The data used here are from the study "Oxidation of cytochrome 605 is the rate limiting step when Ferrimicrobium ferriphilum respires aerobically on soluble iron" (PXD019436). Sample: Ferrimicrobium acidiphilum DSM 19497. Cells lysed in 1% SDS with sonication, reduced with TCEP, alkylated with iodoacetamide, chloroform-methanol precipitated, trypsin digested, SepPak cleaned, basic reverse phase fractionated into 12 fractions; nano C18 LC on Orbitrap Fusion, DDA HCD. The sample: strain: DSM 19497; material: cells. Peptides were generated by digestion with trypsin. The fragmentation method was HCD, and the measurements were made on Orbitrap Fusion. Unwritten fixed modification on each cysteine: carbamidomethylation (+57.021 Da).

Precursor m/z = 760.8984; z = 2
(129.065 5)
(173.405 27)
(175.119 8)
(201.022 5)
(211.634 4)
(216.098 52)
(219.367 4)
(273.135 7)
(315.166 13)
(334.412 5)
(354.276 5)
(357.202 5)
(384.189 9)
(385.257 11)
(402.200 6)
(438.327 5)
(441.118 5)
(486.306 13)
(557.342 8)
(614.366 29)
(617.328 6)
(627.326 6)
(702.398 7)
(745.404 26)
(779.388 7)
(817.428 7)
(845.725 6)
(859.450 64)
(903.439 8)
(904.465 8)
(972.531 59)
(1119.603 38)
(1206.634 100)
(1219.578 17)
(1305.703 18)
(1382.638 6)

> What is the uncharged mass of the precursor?
The value is 1519.782 Da, the product of (m/z − 1.00728) and 2.

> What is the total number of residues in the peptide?
The peptide is 14 residues long.

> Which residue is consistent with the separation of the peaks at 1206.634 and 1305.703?
The difference is 99.069, which corresponds to valine (V), residue mass 99.068.

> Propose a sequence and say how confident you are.
TNVSFINMGATPLR (prob. 99%)

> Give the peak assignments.
m/z 129.065: int GA
m/z 175.119: y1+
m/z 216.098: b2+
m/z 315.166: b3+
m/z 384.189: b4-H2O+
m/z 385.257: y3+
m/z 402.200: b4+
m/z 486.306: y4+
m/z 557.342: y5+
m/z 614.366: y6+
m/z 745.404: y7+
m/z 859.450: y8+
m/z 972.531: y9+
m/z 1119.603: y10+
m/z 1206.634: y11+
m/z 1305.703: y12+

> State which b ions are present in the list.
b2, b3 and b4.